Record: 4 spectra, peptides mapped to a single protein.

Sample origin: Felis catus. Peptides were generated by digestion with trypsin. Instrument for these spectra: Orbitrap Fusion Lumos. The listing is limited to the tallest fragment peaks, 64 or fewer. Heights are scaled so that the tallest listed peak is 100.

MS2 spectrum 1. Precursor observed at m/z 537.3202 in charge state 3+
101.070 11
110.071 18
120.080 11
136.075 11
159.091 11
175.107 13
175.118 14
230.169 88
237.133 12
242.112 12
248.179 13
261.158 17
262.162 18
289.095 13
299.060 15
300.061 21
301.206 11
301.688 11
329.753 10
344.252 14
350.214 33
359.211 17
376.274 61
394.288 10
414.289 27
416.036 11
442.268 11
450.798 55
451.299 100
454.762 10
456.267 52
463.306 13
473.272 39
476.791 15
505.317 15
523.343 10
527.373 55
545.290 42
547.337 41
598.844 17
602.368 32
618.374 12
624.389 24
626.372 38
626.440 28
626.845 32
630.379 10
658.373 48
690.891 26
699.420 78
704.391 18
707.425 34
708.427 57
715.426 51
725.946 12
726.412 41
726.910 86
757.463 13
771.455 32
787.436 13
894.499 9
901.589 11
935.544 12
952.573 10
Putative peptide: (tmt)-EWIPRPPEK(tmt)
Confidence: secure
Fragment assignments: 376.274 y1, 505.317 y2, 602.368 y3, 301.688 y3++, 699.420 y4, 350.214 y4++, 952.573 y6, 476.791 y6++, 626.372 y8++, 359.211 b1, 545.290 b2, 658.373 b3, 456.267 b5++, 935.544 y6-NH3, 894.499 b5-NH3, 630.379 a3, 159.091 imm W, 230.169 cleaved tag
Another precursor seems to contribute: (tmt)-ALLVTASQC(cam)QQPAGNK(tmt), charge 4, m/z 536.80; its peaks: 414.289 b2, 527.373 b3, 547.337 y3, 618.374 y4, 626.440 b4, 715.426 y5

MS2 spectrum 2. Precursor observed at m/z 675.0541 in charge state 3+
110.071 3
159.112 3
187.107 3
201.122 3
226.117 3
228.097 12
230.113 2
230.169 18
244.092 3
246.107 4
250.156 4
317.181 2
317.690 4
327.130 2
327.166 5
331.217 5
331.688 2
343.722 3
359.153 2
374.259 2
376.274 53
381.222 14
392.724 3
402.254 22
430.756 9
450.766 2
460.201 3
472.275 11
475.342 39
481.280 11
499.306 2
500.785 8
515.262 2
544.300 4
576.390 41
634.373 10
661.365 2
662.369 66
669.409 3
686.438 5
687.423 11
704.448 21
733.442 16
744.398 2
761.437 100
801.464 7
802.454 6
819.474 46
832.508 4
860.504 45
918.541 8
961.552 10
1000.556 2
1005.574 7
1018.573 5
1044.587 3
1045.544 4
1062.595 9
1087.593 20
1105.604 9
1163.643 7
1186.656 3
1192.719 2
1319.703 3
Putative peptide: (tmt)-TAPYVVTGSVDQTVK(tmt)
Confidence: secure
Fragment assignments: 376.274 y1, 475.342 y2, 576.390 y3, 704.448 y4, 819.474 y5, 918.541 y6, 1005.574 y7, 1062.595 y8, 1163.643 y9, 331.217 b1, 402.254 b2, 499.306 b3, 662.369 b4, 761.437 b5, 860.504 b6, 961.552 b7, 1018.573 b8, 1105.604 b9, 1319.703 b11, 686.438 y4-H2O, 687.423 y4-NH3, 343.722 y4-H2O++, 801.464 y5-H2O, 802.454 y5-NH3, 450.766 y6-H2O++, 1044.587 y8-H2O, 1000.556 b8-H2O, 1087.593 b9-H2O, 1186.656 b10-H2O, 374.259 a2, 634.373 a4, 733.442 a5, 832.508 a6, 159.112 int(SV-CO), 187.107 int(SV), 201.122 int(VT), 228.097 int(TGS-H2O), 230.113 int(QT), 244.092 int(DQ), 246.107 int(TGS), 359.153 int(GSVD), 230.169 cleaved tag

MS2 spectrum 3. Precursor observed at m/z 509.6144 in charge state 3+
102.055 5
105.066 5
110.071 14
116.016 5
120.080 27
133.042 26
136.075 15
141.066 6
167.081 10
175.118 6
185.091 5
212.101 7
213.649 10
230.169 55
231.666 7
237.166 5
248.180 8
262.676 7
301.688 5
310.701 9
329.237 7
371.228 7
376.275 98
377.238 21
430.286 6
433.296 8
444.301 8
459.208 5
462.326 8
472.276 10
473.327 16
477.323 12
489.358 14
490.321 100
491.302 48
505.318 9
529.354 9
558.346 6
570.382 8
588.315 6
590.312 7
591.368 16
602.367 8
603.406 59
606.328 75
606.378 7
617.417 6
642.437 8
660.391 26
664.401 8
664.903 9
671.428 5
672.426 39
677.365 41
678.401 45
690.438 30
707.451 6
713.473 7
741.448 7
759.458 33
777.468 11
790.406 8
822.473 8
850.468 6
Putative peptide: (tmt)-FILSC(cam)ADDK(tmt)
Confidence: secure
Fragment assignments: 376.275 y1, 491.302 y2, 606.328 y3, 677.365 y4, 377.238 b1, 490.321 b2, 603.406 b3, 690.438 b4, 850.468 b5, 588.315 y3-H2O, 672.426 b4-H2O, 462.326 a2, 822.473 a5, 120.080 imm F, 133.042 imm C(cam), 230.169 cleaved tag

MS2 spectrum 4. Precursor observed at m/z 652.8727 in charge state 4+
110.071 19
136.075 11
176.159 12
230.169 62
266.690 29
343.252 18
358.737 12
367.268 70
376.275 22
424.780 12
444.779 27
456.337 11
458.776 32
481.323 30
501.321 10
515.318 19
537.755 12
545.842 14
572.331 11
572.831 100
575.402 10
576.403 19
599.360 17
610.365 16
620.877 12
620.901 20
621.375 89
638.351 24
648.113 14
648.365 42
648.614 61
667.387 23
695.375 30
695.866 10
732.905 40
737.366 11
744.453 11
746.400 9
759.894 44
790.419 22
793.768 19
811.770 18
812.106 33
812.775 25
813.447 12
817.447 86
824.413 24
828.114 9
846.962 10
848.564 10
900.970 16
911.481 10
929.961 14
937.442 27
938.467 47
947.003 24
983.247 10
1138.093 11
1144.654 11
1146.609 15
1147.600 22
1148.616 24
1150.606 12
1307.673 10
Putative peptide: (tmt)-K(tmt)EAELDMNEELDK(tmt)K(tmt)
Confidence: secure
Fragment assignments: 376.275 y1, 367.268 y2++, 848.564 y3, 424.780 y3++, 481.323 y4++, 545.842 y5++, 610.365 y6++, 667.387 y7++, 732.905 y8++, 790.419 y9++, 846.962 y10++, 911.481 y11++, 947.003 y12++, 358.737 b2++, 458.776 b4++, 515.318 b5++, 1144.654 b6, 572.831 b6++, 638.351 b7++, 695.375 b8++, 759.894 b9++, 824.413 b10++, 938.467 b12++, 929.961 b12-NH3++, 648.365 parent-H2O++++, 648.614 parent-NH3++++, 230.169 cleaved tag

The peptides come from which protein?
Platelet-activating factor acetylhydrolase IB subunit beta (PAFAH1B1, B0LSW3).

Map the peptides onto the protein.
KEAELDMNEELDKK (33-46), EWIPRPPEK (93-101), FILSCADDK (352-360), TAPYVVTGSVDQTVK (391-405).

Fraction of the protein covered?
Covered residues: 47/410 (11%).